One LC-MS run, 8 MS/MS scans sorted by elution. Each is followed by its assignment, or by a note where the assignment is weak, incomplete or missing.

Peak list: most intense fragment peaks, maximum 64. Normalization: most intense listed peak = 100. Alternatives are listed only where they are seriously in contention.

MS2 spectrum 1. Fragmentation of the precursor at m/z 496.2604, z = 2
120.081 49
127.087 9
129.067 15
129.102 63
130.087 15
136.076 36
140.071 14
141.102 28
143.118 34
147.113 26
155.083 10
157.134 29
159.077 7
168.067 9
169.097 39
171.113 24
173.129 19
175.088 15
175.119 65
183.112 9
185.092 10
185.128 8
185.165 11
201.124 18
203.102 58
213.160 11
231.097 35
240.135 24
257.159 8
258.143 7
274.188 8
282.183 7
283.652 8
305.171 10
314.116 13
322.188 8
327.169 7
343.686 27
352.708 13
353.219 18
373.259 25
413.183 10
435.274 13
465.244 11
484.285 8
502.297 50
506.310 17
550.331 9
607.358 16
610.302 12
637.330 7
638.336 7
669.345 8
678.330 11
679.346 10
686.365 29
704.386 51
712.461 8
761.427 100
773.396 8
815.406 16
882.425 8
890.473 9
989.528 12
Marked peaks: nothing assigned
Top hit: no confident match
Observed mass: 990.506 Da

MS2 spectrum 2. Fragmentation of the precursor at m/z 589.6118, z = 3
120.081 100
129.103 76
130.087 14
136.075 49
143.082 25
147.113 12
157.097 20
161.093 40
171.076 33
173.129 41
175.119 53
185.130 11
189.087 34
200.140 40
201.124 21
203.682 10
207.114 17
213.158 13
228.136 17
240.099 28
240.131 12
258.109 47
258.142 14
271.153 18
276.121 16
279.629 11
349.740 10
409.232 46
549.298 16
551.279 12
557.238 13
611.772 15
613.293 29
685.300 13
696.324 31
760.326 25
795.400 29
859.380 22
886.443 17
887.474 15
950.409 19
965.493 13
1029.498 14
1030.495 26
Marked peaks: y1 = 175.119 | y3 = 409.232 | y5 = 613.293 | y6 = 760.326 | y7 = 859.380 | y10^2 = 611.772 | b2 = 189.087 | b3 = 276.121 | y6-CH4SO = 696.324 | y7-CH4SO = 795.400 | y9-CH4SO = 1029.498 | b2-H2O = 171.076 | b3-H2O = 258.109 | a2 = 161.093 | internal GV-CO = 129.103 | internal GV = 157.097 | internal SL-CO = 173.129 | internal SL = 201.124 | Imm-F = 120.081
Top hit: STSLGVESFVM(ox)GM(ox)PHR (prob. 0.98)
Modifications: oxidation on M11 and oxidation on M13; Chemical formula: C74H119N21O25S2; Bond coverage: 8 of 15; Observed mass: 1765.814 Da

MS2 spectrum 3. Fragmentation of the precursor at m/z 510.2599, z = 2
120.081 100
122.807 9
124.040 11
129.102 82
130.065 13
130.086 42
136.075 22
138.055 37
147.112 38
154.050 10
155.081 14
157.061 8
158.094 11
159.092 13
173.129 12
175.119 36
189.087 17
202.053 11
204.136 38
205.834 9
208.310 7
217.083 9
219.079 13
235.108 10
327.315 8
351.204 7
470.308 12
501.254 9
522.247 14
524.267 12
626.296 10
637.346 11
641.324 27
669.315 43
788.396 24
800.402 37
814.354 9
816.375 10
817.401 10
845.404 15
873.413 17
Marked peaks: y1 = 147.112 | y2 = 204.136 | y3 = 351.204 | b2 = 219.079 | b4 = 522.247 | b5 = 669.315 | b6 = 816.375 | b7 = 873.413 | y1-H2O = 129.102 | y1-NH3 = 130.086 | y5-NH3 = 637.346 | b2-CH4SO = 155.081 | a5 = 641.324 | a7 = 845.404 | precursor-H2O^2 = 501.254 | Imm-F = 120.081
Top hit: M(ox)AFRFFGK (prob. 0.80)
Observed mass: 1018.505 Da

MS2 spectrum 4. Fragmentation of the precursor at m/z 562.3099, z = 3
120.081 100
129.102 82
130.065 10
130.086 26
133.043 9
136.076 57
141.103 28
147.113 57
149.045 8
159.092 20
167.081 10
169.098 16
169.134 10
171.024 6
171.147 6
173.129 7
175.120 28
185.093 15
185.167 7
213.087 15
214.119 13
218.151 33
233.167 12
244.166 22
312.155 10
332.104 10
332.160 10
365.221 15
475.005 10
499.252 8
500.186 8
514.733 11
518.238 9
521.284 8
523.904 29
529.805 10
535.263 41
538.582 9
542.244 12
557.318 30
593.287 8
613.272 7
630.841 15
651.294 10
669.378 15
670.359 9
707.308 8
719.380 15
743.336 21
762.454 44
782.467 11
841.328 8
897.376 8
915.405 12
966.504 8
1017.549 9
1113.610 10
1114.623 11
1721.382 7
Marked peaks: y1 = 175.120 | y5 = 669.378 | y6 = 782.467 | y9 = 1113.610 | y9^2 = 557.318 | y10^2 = 630.841 | b2 = 213.087 | b3 = 312.155 | a2 = 185.093 | internal FPS = 332.160 | Imm-F = 120.081 | y9 13C = 1114.623
Top hit: DPVLFPSFIHTQKR (prob. 0.85)
Modifications: none; Chemical formula: C79H121N21O20; Bond coverage: 7 of 13; Observed mass: 1683.908 Da

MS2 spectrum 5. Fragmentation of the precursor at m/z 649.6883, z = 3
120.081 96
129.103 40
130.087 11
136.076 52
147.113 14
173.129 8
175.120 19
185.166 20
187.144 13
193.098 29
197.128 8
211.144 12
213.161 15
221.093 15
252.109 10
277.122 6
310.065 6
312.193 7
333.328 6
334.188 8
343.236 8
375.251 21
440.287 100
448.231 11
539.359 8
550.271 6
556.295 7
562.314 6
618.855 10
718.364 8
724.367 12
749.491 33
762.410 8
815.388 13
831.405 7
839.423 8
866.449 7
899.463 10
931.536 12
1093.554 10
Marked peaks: nothing assigned
Top hit: not identified
Observed mass: 1946.043 Da

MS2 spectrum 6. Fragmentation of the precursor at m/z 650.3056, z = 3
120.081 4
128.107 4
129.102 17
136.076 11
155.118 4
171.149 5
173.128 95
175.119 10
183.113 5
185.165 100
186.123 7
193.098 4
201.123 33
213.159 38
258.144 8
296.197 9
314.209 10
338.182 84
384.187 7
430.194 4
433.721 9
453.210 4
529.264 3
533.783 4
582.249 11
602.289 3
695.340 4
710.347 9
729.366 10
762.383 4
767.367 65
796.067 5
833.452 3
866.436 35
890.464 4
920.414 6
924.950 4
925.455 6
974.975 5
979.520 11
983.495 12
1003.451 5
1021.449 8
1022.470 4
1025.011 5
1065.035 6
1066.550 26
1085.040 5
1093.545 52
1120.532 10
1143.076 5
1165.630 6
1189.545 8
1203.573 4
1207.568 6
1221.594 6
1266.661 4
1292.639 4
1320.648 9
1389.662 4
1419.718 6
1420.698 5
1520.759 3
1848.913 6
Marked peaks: nothing assigned
Top hit: none found
Observed mass: 1947.895 Da

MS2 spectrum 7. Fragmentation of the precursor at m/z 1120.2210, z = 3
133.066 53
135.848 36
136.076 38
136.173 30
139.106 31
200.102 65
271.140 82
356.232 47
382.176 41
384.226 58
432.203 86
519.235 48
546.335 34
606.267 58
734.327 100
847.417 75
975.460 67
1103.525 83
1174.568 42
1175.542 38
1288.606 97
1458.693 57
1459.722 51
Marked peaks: nothing assigned
Top hit: unidentified
Observed mass: 3357.641 Da

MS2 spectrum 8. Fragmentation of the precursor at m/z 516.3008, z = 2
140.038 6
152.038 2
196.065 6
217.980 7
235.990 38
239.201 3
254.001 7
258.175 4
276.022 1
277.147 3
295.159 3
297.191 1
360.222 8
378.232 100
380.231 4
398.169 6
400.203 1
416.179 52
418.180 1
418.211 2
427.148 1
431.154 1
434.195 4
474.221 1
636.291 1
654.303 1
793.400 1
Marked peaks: nothing assigned
Top hit: not identified
Observed mass: 1030.587 Da

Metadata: Proteins were cut into peptides with trypsin. Instrument | Q Exactive HF.